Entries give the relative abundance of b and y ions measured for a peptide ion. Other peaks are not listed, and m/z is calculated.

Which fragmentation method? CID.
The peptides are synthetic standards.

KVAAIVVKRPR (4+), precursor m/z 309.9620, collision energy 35
<pre>
m/z 143.4291 intensidad 0.02 y3(3+);
m/z 219.1503 intensidad 0.08 y5(3+);
m/z 228.1707 intensidad 0.02 b2;
m/z 252.1730 intensidad 0.21 y6(3+);
m/z 278.6875 intensidad 0.08 y4(2+);
m/z 289.8677 intensidad 0.07 y7(3+);
m/z 291.7023 intensidad 0.01 b6(2+);
m/z 299.2078 intensidad 0.02 b3;
m/z 328.2217 intensidad 0.74 y5(2+);
m/z 337.2258 intensidad 0.12 y9(3+);
m/z 354.9097 intensidad 0.01 b10(3+);
m/z 370.2449 intensidad 0.31 b4;
m/z 377.7560 intensidad 1.00 y6(2+);
m/z 434.2980 intensidad 0.08 y7(2+);
m/z 469.8165 intensidad 0.14 y8(2+);
m/z 483.3289 intensidad 0.07 b5;
m/z 505.3351 intensidad 0.06 y9(2+)
</pre>

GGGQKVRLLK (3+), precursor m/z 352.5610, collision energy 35
<pre>
m/z 115.0502 intensidad 0.07 b2;
m/z 147.1128 intensidad 0.12 y1;
m/z 172.0717 intensidad 0.04 b3;
m/z 260.1969 intensidad 0.02 y2;
m/z 265.1947 intensidad 0.05 y4(2+);
m/z 300.1302 intensidad 0.07 b4;
m/z 314.7289 intensidad 0.65 y5(2+);
m/z 342.2010 intensidad 0.16 b7(2+);
m/z 373.2809 intensidad 0.04 y3;
m/z 378.7763 intensidad 0.14 y6(2+);
m/z 398.7430 intensidad 0.26 b8(2+);
m/z 428.2252 intensidad 0.04 b5;
m/z 442.8056 intensidad 0.12 y7(2+);
m/z 455.2851 intensidad 0.51 b9(2+);
m/z 471.3164 intensidad 1.00 y8(2+);
m/z 499.8271 intensidad 0.18 y9(2+);
m/z 529.3820 intensidad 0.02 y4;
m/z 628.4504 intensidad 0.05 y5;
m/z 796.4788 intensidad 0.02 b8
</pre>

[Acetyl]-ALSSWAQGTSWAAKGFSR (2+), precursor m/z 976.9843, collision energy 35
<pre>
m/z 314.1711 intensidad 0.04 b3;
m/z 401.2031 intensidad 0.03 b4;
m/z 409.2194 intensidad 0.04 y3;
m/z 466.2408 intensidad 0.38 y4;
m/z 555.7881 intensidad 0.01 y10(2+);
m/z 584.2989 intensidad 0.02 y11(2+);
m/z 587.2824 intensidad 0.07 b5;
m/z 594.3358 intensidad 0.24 y5;
m/z 648.3282 intensidad 0.07 y12(2+);
m/z 658.3195 intensidad 0.17 b6;
m/z 665.3729 intensidad 0.34 y6;
m/z 683.8467 intensidad 0.16 y13(2+);
m/z 736.4100 intensidad 0.35 y7;
m/z 772.8782 intensidad 0.01 b15(2+);
m/z 776.8864 intensidad 0.17 y14(2+);
m/z 786.3781 intensidad 0.02 b7;
m/z 820.4024 intensidad 0.21 y15(2+);
m/z 843.3995 intensidad 0.15 b8;
m/z 846.4125 intensidad 0.03 b16(2+);
m/z 863.9185 intensidad 0.14 y16(2+);
m/z 920.4604 intensidad 0.21 y17(2+);
m/z 922.4894 intensidad 0.28 y8;
m/z 944.4472 intensidad 0.22 b9;
m/z 1009.5214 intensidad 0.41 y9;
m/z 1110.5691 intensidad 0.25 y10;
m/z 1167.5906 intensidad 1.00 y11;
m/z 1288.5957 intensidad 0.02 b12;
m/z 1295.6492 intensidad 0.53 y12;
m/z 1359.6328 intensidad 0.01 b13;
m/z 1366.6863 intensidad 0.50 y13;
m/z 1544.7493 intensidad 0.02 b15;
m/z 1552.7655 intensidad 0.10 y14;
m/z 1639.7976 intensidad 0.05 y15;
m/z 1691.8176 intensidad 0.03 b16;
m/z 1726.8296 intensidad 0.03 y16;
m/z 1778.8496 intensidad 0.01 b17
</pre>

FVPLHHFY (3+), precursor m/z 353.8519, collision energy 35
<pre>
m/z 182.0812 intensidad 0.03 y1;
m/z 247.1441 intensidad 0.10 b2;
m/z 329.1496 intensidad 0.03 y2;
m/z 407.2057 intensidad 1.00 y6(2+);
m/z 439.7372 intensidad 0.03 b7(2+);
m/z 456.7400 intensidad 0.08 y7(2+);
m/z 457.2809 intensidad 0.04 b4;
m/z 603.2674 intensidad 0.02 y4
</pre>

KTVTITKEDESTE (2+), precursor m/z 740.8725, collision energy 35
<pre>
m/z 230.1499 intensidad 0.05 b2;
m/z 249.1081 intensidad 0.08 y2;
m/z 329.2183 intensidad 0.08 b3;
m/z 336.1401 intensidad 0.05 y3;
m/z 386.7500 intensidad 0.01 b7(2+);
m/z 430.2660 intensidad 0.09 b4;
m/z 465.1827 intensidad 0.03 y4;
m/z 508.7848 intensidad 0.10 b9(2+);
m/z 526.2431 intensidad 0.14 y9(2+);
m/z 543.3501 intensidad 0.53 b5;
m/z 573.3060 intensidad 0.12 b10(2+);
m/z 576.7670 intensidad 0.05 y10(2+);
m/z 580.2097 intensidad 0.05 y5;
m/z 616.8221 intensidad 0.14 b11(2+);
m/z 626.3011 intensidad 0.17 y11(2+);
m/z 644.3978 intensidad 0.34 b6;
m/z 667.3459 intensidad 0.40 b12(2+);
m/z 676.8250 intensidad 0.15 y12(2+);
m/z 709.2523 intensidad 0.16 y6;
m/z 772.4927 intensidad 0.19 b7;
m/z 837.3472 intensidad 0.34 y7;
m/z 901.5353 intensidad 0.13 b8;
m/z 938.3949 intensidad 1.00 y8;
m/z 1016.5623 intensidad 0.41 b9;
m/z 1051.4790 intensidad 0.34 y9;
m/z 1145.6049 intensidad 0.33 b10;
m/z 1152.5266 intensidad 0.50 y10;
m/z 1232.6368 intensidad 0.16 b11;
m/z 1251.5951 intensidad 0.38 y11;
m/z 1333.6846 intensidad 0.02 b12;
m/z 1352.6427 intensidad 0.53 y12
</pre>

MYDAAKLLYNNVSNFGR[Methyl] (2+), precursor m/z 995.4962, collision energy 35
<pre>
m/z 393.2245 intensidad 0.05 y3;
m/z 410.1380 intensidad 0.07 b3;
m/z 453.7413 intensidad 0.02 b8(2+);
m/z 481.1751 intensidad 0.05 b4;
m/z 507.2674 intensidad 0.12 y4;
m/z 535.2729 intensidad 0.01 b9(2+);
m/z 552.2123 intensidad 0.09 b5;
m/z 592.2944 intensidad 0.01 b10(2+);
m/z 594.2994 intensidad 0.19 y5;
m/z 599.3042 intensidad 0.01 y10(2+);
m/z 655.8462 intensidad 0.03 y11(2+);
m/z 680.3073 intensidad 0.08 b6;
m/z 693.3679 intensidad 0.07 y6;
m/z 719.8937 intensidad 0.14 y12(2+);
m/z 742.3661 intensidad 0.09 b13(2+);
m/z 755.4122 intensidad 0.03 y13(2+);
m/z 790.9308 intensidad 0.17 y14(2+);
m/z 793.3913 intensidad 0.38 b7;
m/z 799.3876 intensidad 0.04 b14(2+);
m/z 807.4108 intensidad 0.19 y7;
m/z 848.4443 intensidad 0.16 y15(2+);
m/z 901.4326 intensidad 0.01 b16(2+);
m/z 906.4753 intensidad 0.32 b8;
m/z 921.4537 intensidad 0.52 y8;
m/z 929.9760 intensidad 0.06 y16(2+);
m/z 1069.5387 intensidad 0.18 b9;
m/z 1084.5171 intensidad 1.00 y9;
m/z 1183.5817 intensidad 0.07 b10;
m/z 1197.6011 intensidad 0.93 y10;
m/z 1297.6245 intensidad 0.04 b11;
m/z 1310.6852 intensidad 0.87 y11;
m/z 1396.6930 intensidad 0.03 b12;
m/z 1438.7802 intensidad 0.29 y12;
m/z 1483.7250 intensidad 0.03 b13;
m/z 1509.8173 intensidad 0.03 y13;
m/z 1580.8544 intensidad 0.03 y14;
m/z 1597.7679 intensidad 0.03 b14;
m/z 1744.8363 intensidad 0.04 b15;
m/z 1801.8578 intensidad 0.03 b16
</pre>

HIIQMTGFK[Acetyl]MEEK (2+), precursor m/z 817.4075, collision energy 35
<pre>
m/z 251.1503 intensidad 0.12 b2;
m/z 276.1554 intensidad 0.02 y2;
m/z 362.6942 intensidad 0.02 b6(2+);
m/z 364.2343 intensidad 0.07 b3;
m/z 405.1980 intensidad 0.03 y3;
m/z 455.7206 intensidad 0.01 y7(2+);
m/z 464.7391 intensidad 0.01 b8(2+);
m/z 492.2929 intensidad 0.09 b4;
m/z 536.2385 intensidad 0.06 y4;
m/z 549.7919 intensidad 0.02 b9(2+);
m/z 615.3121 intensidad 0.02 b10(2+);
m/z 623.3334 intensidad 0.14 b5;
m/z 635.7939 intensidad 0.01 y10(2+);
m/z 706.3440 intensidad 0.15 y5;
m/z 724.3810 intensidad 0.08 b6;
m/z 748.8780 intensidad 0.01 y12(2+);
m/z 781.4025 intensidad 0.07 b7;
m/z 853.4124 intensidad 0.07 y6;
m/z 910.4339 intensidad 0.23 y7;
m/z 928.4709 intensidad 0.06 b8;
m/z 1011.4816 intensidad 0.32 y8;
m/z 1098.5764 intensidad 0.11 b9;
m/z 1142.5221 intensidad 0.26 y9;
m/z 1229.6169 intensidad 0.09 b10;
m/z 1270.5806 intensidad 0.26 y10;
m/z 1358.6595 intensidad 0.10 b11;
m/z 1383.6647 intensidad 1.00 y11;
m/z 1487.7021 intensidad 0.06 b12;
m/z 1496.7488 intensidad 0.07 y12
</pre>

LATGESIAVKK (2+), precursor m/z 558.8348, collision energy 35
<pre>
m/z 185.1284 intensidad 0.06 b2;
m/z 275.2078 intensidad 0.09 y2;
m/z 286.1761 intensidad 0.04 b3;
m/z 374.2762 intensidad 0.04 y3;
m/z 416.2504 intensidad 0.03 y8(2+);
m/z 445.3133 intensidad 0.10 y4;
m/z 466.7742 intensidad 1.00 y9(2+);
m/z 472.2402 intensidad 0.03 b5;
m/z 485.7820 intensidad 0.01 b10(2+);
m/z 502.2928 intensidad 0.31 y10(2+);
m/z 645.4294 intensidad 0.17 y6;
m/z 672.3563 intensidad 0.01 b7;
m/z 743.3934 intensidad 0.02 b8;
m/z 774.4720 intensidad 0.06 y7;
m/z 831.4935 intensidad 0.22 y8;
m/z 842.4618 intensidad 0.04 b9;
m/z 932.5411 intensidad 0.35 y9;
m/z 970.5568 intensidad 0.02 b10;
m/z 1003.5782 intensidad 0.03 y10
</pre>

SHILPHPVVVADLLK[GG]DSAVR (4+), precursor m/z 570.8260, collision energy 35
<pre>
m/z 175.1190 intensidad 0.04 y1;
m/z 225.0982 intensidad 0.13 b2;
m/z 226.1368 intensidad 0.02 b4(2+);
m/z 229.1309 intensidad 0.08 b6(3+);
m/z 261.4818 intensidad 0.01 b7(3+);
m/z 274.1874 intensidad 0.06 y2;
m/z 301.5067 intensidad 0.01 y7(3+);
m/z 338.1823 intensidad 0.12 b3;
m/z 339.2014 intensidad 0.05 y8(3+);
m/z 343.1927 intensidad 0.09 b6(2+);
m/z 345.2245 intensidad 0.08 y3;
m/z 395.2143 intensidad 0.39 y6(2+);
m/z 401.2227 intensidad 0.01 y10(3+);
m/z 432.2565 intensidad 0.18 y4;
m/z 434.2455 intensidad 0.02 y11(3+);
m/z 441.2532 intensidad 0.10 b8(2+);
m/z 451.2664 intensidad 0.18 b4;
m/z 467.2683 intensidad 0.02 y12(3+);
m/z 490.7874 intensidad 0.09 b9(2+);
m/z 497.9609 intensidad 0.02 b14(3+);
m/z 500.2911 intensidad 0.02 y13(3+);
m/z 508.2984 intensidad 0.40 y8(2+);
m/z 532.6420 intensidad 0.38 y14(3+);
m/z 540.3217 intensidad 0.13 b10(2+);
m/z 547.2834 intensidad 0.61 y5;
m/z 548.3191 intensidad 0.17 b5;
m/z 575.8402 intensidad 0.04 b11(2+);
m/z 578.3283 intensidad 0.04 y15(3+);
m/z 601.3304 intensidad 0.03 y10(2+);
m/z 610.6793 intensidad 0.18 y16(3+);
m/z 617.0159 intensidad 0.12 b16(3+);
m/z 633.3537 intensidad 0.59 b12(2+);
m/z 646.0266 intensidad 0.03 b17(3+);
m/z 648.3740 intensidad 0.10 y17(3+);
m/z 650.8646 intensidad 0.02 y11(2+);
m/z 669.7056 intensidad 0.07 b18(3+);
m/z 685.3780 intensidad 0.23 b6;
m/z 686.0686 intensidad 0.44 y18(3+);
m/z 689.8957 intensidad 1.00 b13(2+);
m/z 700.3988 intensidad 0.12 y12(2+);
m/z 702.7284 intensidad 0.05 b19(3+);
m/z 746.4377 intensidad 0.43 b14(2+);
m/z 749.9330 intensidad 0.03 y13(2+);
m/z 782.4308 intensidad 0.02 b7;
m/z 789.4213 intensidad 0.28 y6;
m/z 798.4594 intensidad 0.14 y14(2+);
m/z 867.5067 intensidad 0.02 b15(2+);
m/z 881.4992 intensidad 0.01 b8;
m/z 902.5054 intensidad 0.03 y7;
m/z 915.5153 intensidad 0.05 y16(2+)
</pre>

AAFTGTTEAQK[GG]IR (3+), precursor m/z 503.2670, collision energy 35
<pre>
m/z 175.1190 intensidad 0.01 y1;
m/z 288.2030 intensidad 0.03 y2;
m/z 290.1499 intensidad 0.03 b3;
m/z 365.2219 intensidad 0.04 y5(2+);
m/z 391.1976 intensidad 0.05 b4;
m/z 429.7432 intensidad 0.01 y6(2+);
m/z 480.2671 intensidad 0.03 y7(2+);
m/z 530.3409 intensidad 0.05 y3;
m/z 559.3016 intensidad 0.26 y9(2+);
m/z 609.8255 intensidad 0.20 y10(2+);
m/z 610.7990 intensidad 0.10 b11(2+);
m/z 658.3995 intensidad 0.03 y4;
m/z 683.3597 intensidad 1.00 y11(2+);
m/z 718.8782 intensidad 0.04 y12(2+)
</pre>

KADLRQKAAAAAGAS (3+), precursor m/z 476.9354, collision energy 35
<pre>
m/z 177.0870 intensidad 0.02 y2;
m/z 200.1394 intensidad 0.01 b2;
m/z 305.1456 intensidad 0.01 y4;
m/z 315.1663 intensidad 0.13 b3;
m/z 420.7561 intensidad 0.02 b7(2+);
m/z 423.2274 intensidad 0.04 y10(2+);
m/z 456.2747 intensidad 0.02 b8(2+);
m/z 491.7932 intensidad 0.03 b9(2+);
m/z 527.3118 intensidad 0.06 b10(2+);
m/z 557.8200 intensidad 0.41 y12(2+);
m/z 562.8304 intensidad 0.10 b11(2+);
m/z 584.3515 intensidad 0.03 b5;
m/z 589.2940 intensidad 0.04 y8;
m/z 598.3489 intensidad 0.25 b12(2+);
m/z 615.3335 intensidad 0.02 y13(2+);
m/z 626.8597 intensidad 0.48 b13(2+);
m/z 650.8521 intensidad 0.08 y14(2+);
m/z 662.3782 intensidad 1.00 b14(2+)
</pre>

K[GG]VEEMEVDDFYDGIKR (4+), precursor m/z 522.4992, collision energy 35
<pre>
m/z 300.6530 intensidad 0.02 b4(2+);
m/z 342.2136 intensidad 0.06 b2;
m/z 366.1733 intensidad 0.08 b5(2+);
m/z 376.2085 intensidad 0.06 y6(2+);
m/z 376.8488 intensidad 0.06 y9(3+);
m/z 409.8717 intensidad 0.57 y10(3+);
m/z 430.6945 intensidad 0.49 b6(2+);
m/z 449.7427 intensidad 0.14 y7(2+);
m/z 452.8859 intensidad 0.10 y11(3+);
m/z 471.2562 intensidad 0.11 b3;
m/z 473.3195 intensidad 0.02 y4;
m/z 480.2288 intensidad 0.50 b7(2+);
m/z 496.5660 intensidad 0.10 y12(3+);
m/z 507.2562 intensidad 0.18 y8(2+);
m/z 537.7422 intensidad 0.07 b8(2+);
m/z 539.5802 intensidad 0.01 y13(3+);
m/z 564.7697 intensidad 1.00 y9(2+);
m/z 582.5944 intensidad 0.05 y14(3+);
m/z 595.2557 intensidad 0.03 b9(2+);
m/z 600.2988 intensidad 0.20 b4;
m/z 614.3038 intensidad 0.82 y10(2+);
m/z 668.7899 intensidad 0.02 b10(2+);
m/z 678.8251 intensidad 0.32 y11(2+);
m/z 731.3392 intensidad 0.12 b5;
m/z 744.3454 intensidad 0.05 y12(2+);
m/z 808.8667 intensidad 0.02 y13(2+);
m/z 860.3818 intensidad 0.23 b6
</pre>